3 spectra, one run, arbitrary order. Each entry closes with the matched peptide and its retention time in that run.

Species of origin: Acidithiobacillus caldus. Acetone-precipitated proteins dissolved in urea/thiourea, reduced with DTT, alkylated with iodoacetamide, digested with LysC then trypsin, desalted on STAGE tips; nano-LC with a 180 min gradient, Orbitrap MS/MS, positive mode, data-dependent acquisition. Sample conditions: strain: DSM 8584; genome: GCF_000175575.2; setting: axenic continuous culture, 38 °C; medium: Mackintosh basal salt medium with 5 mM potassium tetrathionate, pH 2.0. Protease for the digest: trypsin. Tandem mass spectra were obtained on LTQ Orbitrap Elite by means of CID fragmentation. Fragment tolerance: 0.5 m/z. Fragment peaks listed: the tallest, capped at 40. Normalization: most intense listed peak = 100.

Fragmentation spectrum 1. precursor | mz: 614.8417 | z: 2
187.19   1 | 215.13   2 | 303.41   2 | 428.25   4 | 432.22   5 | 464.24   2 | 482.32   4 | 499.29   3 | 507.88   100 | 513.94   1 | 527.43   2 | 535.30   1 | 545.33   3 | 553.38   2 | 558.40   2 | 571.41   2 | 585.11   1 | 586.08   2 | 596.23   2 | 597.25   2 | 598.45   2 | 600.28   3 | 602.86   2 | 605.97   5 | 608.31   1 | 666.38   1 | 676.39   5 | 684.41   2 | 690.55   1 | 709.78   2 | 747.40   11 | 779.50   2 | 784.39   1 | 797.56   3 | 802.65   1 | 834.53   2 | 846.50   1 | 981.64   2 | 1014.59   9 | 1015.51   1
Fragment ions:
y3 +EQR: 432.22
y4 +L: 545.33
y5 +M: 676.39
y6 +A: 747.40
y9 +PAV: 1014.59
y9^2: 507.88
b5: 482.32
b6 +A: 553.38
b7 +M: 684.41
b8 +L: 797.56
b5-H2O: 464.24
b8-H2O: 779.50
p-H2O^2: 605.97
y9 isotope: 1015.51
Rank 1: TLPAVAMLEQR
Certainty: 0.99
Runners-up: none found
Eluted at 55.8 min

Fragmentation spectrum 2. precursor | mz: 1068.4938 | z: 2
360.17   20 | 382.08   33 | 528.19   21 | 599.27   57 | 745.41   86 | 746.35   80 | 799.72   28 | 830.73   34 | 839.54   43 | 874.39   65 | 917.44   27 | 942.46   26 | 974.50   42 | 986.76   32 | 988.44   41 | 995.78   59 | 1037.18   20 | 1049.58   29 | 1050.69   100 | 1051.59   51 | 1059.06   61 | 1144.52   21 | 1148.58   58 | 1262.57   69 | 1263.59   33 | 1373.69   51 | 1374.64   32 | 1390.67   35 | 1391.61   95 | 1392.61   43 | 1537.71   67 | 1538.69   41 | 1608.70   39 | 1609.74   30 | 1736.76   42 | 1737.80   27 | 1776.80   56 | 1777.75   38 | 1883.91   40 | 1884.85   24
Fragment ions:
y3 +NVK: 360.17
y7: 745.41
y9 +GD: 917.44
y10 +G: 974.50
y12 +SS: 1148.58
y13 +N: 1262.57
y14 +Q: 1390.67
y15 +F: 1537.71
y16 +A: 1608.70
y18 +GA: 1736.76
y19 +F: 1883.91
y19^2: 942.46
b5: 528.19
b6 +A: 599.27
b8 +FQ: 874.39
b9 +N: 988.44
b14: 1391.61
b17^2 +TNA: 839.54
b18 +V: 1776.80
b3-H2O: 382.08
b11-H2O: 1144.52
y13 isotope: 1263.59
b14 isotope: 1392.61
y15 isotope: 1538.69
y16 isotope: 1609.74
y18 isotope: 1737.80
b18 isotope: 1777.75
y19 isotope: 1884.85
Rank 1: HDFGAAFQNSSGGDTNAVNVK
Certainty: 0.99
Runners-up: none found
Eluted at 40.7 min

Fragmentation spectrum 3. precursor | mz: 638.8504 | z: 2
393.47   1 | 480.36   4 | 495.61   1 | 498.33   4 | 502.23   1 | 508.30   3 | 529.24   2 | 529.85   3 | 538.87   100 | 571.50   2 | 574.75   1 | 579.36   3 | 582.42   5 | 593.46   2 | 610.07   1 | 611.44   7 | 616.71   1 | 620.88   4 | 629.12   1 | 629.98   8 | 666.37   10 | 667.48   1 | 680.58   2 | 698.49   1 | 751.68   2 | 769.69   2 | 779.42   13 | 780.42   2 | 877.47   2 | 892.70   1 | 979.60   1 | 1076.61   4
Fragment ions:
y4: 508.30
y5 +A: 579.36
y6 +S: 666.37
y7 +L: 779.42
y10 +PSI: 1076.61
y10^2: 538.87
y11^2 +S: 582.42
b5: 498.33
b6 +L: 611.44
b7 +S: 698.49
y10-H2O^2: 529.85
b5-H2O: 480.36
b6-H2O: 593.46
p-H2O^2: 629.98
y6 isotope: 667.48
y7 isotope: 780.42
Rank 1: ISPSILSADFAR
Certainty: 0.99
Runners-up: none found
Eluted at 54.9 min